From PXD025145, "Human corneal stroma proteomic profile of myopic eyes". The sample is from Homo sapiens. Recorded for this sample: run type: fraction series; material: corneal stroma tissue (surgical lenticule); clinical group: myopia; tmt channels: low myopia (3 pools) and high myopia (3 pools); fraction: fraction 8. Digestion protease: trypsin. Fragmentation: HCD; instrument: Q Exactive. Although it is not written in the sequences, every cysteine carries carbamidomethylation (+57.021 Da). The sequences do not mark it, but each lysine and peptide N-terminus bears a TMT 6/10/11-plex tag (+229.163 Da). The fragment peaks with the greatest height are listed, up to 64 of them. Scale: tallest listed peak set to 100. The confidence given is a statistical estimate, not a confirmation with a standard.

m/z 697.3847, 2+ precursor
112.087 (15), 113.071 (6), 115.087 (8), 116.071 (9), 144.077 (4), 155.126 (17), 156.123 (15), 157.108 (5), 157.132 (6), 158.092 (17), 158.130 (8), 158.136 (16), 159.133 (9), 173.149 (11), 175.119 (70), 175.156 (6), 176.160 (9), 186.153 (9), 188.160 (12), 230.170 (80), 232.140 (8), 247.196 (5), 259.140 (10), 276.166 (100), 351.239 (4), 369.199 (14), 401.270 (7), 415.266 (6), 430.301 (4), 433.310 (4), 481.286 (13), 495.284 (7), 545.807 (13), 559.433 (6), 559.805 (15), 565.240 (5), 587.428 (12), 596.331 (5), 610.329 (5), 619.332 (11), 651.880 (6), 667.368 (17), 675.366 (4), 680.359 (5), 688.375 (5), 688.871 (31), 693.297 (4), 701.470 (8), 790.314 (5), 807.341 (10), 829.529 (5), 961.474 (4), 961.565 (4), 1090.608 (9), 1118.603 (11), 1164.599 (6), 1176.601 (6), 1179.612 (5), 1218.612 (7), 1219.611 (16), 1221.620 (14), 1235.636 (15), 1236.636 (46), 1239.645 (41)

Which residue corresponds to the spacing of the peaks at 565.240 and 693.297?
The distance between the peaks is 128.057, which fits the residue mass of glutamine (Q), 128.059.

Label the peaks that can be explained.
imm. R-17 at 112.09, y1-18 at 157.11, y1-17 at 158.09, y1 at 175.12, cleaved tag at 230.17, y2-17 at 259.14, y2 at 276.17, b4^2 at 495.28, a1 at 559.43, b5^2 at 559.81, y4 at 565.24, b1 at 587.43, b6^2 at 610.33, p-18^2 at 688.38, p-17^2 at 688.87, y5 at 693.30, b2 at 701.47, y6-17 at 790.31, y6 at 807.34, b3 at 829.53, a5 at 1090.61, b5 at 1118.60

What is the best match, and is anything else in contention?
KNQCETR
Chance of being right: 99%

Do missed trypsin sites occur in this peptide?
Cleavage did not occur after K1; the total is 1.

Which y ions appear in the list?
y1, y2, y4, y5 and y6.

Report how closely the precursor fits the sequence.
Compared with the calculated m/z (697.3847), the error amounts to -0.1 ppm.

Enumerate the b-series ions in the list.
b1, b2, b3, b4, b5 and b6.